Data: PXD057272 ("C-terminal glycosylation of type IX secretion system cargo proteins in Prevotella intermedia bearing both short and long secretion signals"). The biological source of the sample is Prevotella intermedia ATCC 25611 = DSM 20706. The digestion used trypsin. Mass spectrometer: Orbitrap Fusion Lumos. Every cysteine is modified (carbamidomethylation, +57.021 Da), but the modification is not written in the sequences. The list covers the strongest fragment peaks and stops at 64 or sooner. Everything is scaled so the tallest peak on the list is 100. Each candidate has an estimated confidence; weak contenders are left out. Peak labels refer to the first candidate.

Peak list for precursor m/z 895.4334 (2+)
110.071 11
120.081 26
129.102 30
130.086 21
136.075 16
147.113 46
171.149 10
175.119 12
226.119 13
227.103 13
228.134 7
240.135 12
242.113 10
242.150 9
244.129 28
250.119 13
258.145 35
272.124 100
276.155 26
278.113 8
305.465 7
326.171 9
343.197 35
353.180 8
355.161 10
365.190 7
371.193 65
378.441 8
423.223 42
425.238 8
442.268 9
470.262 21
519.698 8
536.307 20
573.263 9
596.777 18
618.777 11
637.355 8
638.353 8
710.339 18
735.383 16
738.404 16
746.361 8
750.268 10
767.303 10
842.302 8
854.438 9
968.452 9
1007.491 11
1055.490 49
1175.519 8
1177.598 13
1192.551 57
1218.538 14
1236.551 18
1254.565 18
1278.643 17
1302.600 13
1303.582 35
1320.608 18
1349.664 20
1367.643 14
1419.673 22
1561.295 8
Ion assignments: [(272.12, "b3"), (371.19, "b4"), (1192.55, "y10"), (1055.49, "y9"), (147.11, "y1"), (423.22, "y3"), (258.15, "y2-H2O"), (343.20, "a4"), (1303.58, "y11-NH3"), (129.10, "y1-H2O"), (244.13, "a3"), (276.16, "y2"), (120.08, "F immonium"), (1419.67, "y12"), (470.26, "b5"), (130.09, "y1-NH3"), (536.31, "y4"), (1320.61, "y11"), (596.78, "y10^2+"), (710.34, "y12^2+"), (1236.55, "b12-H2O"), (1254.57, "b12"), (738.40, "y6"), (735.38, "b7"), (1367.64, "b13"), (1302.60, "y11-H2O"), (618.78, "b12-H2O^2+"), (110.07, "H immonium"), (442.27, "a5"), (968.45, "y8"), (353.18, "b4-H2O"), (1175.52, "y10-NH3"), (637.36, "y5"), (228.13, "int VQ")]
Best candidate: N[Deamidated]GVVVQHSDDTTLFEK (firm, 98%)
Mods: deamidation on N1; Calculated mass: 1788.8530 Da; Error: -0.4 ppm; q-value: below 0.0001; Source protein: GNAT family N-acetyltransferase (CTM62_01150, A0A2D3L4G2); Taxon: Prevotella intermedia; Residues whose order the peaks leave open: N1-V3